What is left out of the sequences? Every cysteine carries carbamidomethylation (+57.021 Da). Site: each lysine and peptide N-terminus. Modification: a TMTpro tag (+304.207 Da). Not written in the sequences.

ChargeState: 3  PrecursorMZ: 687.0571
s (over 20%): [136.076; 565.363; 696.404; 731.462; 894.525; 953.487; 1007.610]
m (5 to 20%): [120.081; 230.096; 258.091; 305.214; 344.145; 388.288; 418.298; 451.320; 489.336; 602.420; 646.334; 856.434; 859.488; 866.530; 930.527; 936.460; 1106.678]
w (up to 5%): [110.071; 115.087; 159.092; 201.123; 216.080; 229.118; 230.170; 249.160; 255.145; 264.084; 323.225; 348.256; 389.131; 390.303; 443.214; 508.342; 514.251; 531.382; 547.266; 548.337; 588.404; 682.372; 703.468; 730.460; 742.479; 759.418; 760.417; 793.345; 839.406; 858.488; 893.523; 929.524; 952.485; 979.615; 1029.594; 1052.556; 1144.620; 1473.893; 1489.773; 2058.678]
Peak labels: y1+ (451.320); y2+ (565.363); y3+ (696.404); y4+ (856.434); y5+ (953.487); y6+ (1052.556); b1+ (418.298); b2+ (489.336); b3+ (602.420); b4+ (731.462); b5+ (894.525); b6+ (1007.610); b7+ (1106.678); y2-NH3+ (548.337); y4-NH3+ (839.406); y5-NH3+ (936.460); a1+ (390.303); a4+ (703.468); a5+ (866.530); a6+ (979.615); internal PC-CO (230.096); internal PC (258.091); internal PCM (389.131); imm. Y (136.076); whole tag (305.214)
Match: LALEYIVPCMNK
Confidence: 0.99
Also possible: none close
Molecular formula: C81[13C]14H157N17[15N]4O24S2; Mass error: -0.4 ppm; Intensity explained: 81%; Bonds covered: 11 of 11; Source protein: Egl nine homolog 1 (Egln1, P59722); Protein positions: 108-119; Taxon: Rattus norvegicus

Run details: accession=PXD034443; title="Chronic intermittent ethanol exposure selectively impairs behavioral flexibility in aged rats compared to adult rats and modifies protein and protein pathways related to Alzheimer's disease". The biological source of the sample is Rattus norvegicus. Protein cleavage by trypsin. Data were collected on Q Exactive HF.